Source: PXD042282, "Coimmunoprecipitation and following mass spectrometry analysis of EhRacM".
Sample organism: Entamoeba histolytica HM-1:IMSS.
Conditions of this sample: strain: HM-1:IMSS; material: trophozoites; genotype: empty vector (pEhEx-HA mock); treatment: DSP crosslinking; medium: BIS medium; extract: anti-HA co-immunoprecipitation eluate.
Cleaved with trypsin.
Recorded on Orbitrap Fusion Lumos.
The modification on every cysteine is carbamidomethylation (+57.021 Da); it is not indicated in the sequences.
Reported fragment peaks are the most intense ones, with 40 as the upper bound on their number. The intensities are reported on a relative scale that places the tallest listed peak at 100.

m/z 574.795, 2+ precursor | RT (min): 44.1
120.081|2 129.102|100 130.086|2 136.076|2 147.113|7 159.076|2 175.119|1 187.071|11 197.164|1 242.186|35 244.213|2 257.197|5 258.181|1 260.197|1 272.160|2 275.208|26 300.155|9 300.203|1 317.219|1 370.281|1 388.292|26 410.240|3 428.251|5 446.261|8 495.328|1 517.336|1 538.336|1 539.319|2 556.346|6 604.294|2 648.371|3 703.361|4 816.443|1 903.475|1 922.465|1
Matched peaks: y1 +K at 147.113; y2 +L at 260.197; y3 +G at 317.219; y6 +DGD at 604.294; y7 +V at 703.361; y8 +L at 816.443; y9 +S at 903.475; y1-H2O at 129.102; y1-NH3 at 130.086; y2-H2O at 242.186
Top candidate: GSTSLVDGDGLK [high, 90%]
Chemical formula: C47H81N13O20; Calculated monoisotopic mass: 1147.5721 Da; Backbone bonds with an ion: 7 of 11; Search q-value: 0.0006; Precursor neutral mass: 1147.575 Da; Stretches of unproven order: G1-T3, D7-D9